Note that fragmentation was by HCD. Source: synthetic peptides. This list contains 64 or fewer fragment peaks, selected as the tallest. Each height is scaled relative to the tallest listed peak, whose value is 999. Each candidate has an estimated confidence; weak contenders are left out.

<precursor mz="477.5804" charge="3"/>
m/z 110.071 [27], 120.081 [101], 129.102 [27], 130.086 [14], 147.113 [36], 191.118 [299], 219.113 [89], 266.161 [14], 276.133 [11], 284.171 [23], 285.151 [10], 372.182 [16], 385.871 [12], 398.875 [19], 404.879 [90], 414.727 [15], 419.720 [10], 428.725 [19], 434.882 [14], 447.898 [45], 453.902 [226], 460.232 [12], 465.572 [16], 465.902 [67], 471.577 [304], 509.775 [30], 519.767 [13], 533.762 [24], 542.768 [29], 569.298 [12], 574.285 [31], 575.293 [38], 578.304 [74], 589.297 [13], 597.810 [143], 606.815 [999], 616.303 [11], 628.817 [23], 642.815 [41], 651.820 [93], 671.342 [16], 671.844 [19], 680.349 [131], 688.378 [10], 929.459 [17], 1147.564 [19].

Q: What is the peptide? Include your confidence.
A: AFGHRSSLYQHK
Reliability: secure

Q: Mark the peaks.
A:
y10++: 606.815
p-H2O+++: 471.577
a2: 191.118
y11+++: 453.902
y10-H2O++: 597.810
y11++: 680.349
F immonium: 120.081
y10+++: 404.879
b2: 219.113
y9++: 578.304
b11++: 642.815
y4: 575.293
y1: 147.113
b10++: 574.285
y8++: 509.775
y1-H2O: 129.102
H immonium: 110.071
y2: 284.171
b8++: 428.725
b10: 1147.564
b7++: 372.182
y1-NH3: 130.086
y2-H2O: 266.161
b5: 569.298
y9+++: 385.871
b3: 276.133
b8-H2O++: 419.720
y5: 688.378
b5++: 285.151